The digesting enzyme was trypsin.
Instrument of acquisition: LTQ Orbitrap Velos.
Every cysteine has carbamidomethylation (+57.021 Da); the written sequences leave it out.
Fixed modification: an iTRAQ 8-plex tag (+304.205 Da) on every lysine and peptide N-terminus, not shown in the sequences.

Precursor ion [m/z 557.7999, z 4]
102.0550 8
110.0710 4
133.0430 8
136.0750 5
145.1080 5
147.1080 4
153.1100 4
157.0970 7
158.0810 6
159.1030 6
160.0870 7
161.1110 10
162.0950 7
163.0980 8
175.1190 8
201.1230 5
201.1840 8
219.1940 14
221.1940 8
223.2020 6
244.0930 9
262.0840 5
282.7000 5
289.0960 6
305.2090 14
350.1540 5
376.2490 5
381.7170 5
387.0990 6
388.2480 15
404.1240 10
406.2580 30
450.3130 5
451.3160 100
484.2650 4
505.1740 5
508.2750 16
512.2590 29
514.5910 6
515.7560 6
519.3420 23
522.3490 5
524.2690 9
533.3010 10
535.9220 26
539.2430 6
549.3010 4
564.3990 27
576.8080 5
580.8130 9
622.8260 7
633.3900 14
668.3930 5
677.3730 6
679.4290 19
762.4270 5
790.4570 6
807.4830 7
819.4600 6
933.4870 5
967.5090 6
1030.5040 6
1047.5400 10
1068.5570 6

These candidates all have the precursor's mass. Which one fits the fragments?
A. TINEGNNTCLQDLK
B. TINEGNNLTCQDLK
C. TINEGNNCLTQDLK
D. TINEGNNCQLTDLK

B fits best.

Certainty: confident, 99%
Interpreted peaks: 451.3160 = y1 | 564.3990 = y2 | 282.7000 = y2^2+ | 679.4290 = y3 | 807.4830 = y4 | 967.5090 = y5 | 484.2650 = y5^2+ | 1068.5570 = y6 | 406.2580 = b1 | 519.3420 = b2 | 633.3900 = b3 | 762.4270 = b4 | 819.4600 = b5 | 933.4870 = b6 | 1047.5400 = b7 | 790.4570 = y4-17 | 1030.5040 = b7-17 | 244.0930 = int. NE | 262.0840 = int. TC | 289.0960 = int. CQ | 404.1240 = int. CQD | 102.0550 = imm. E | 133.0430 = imm. C(cam) | 305.2090 = cleaved tag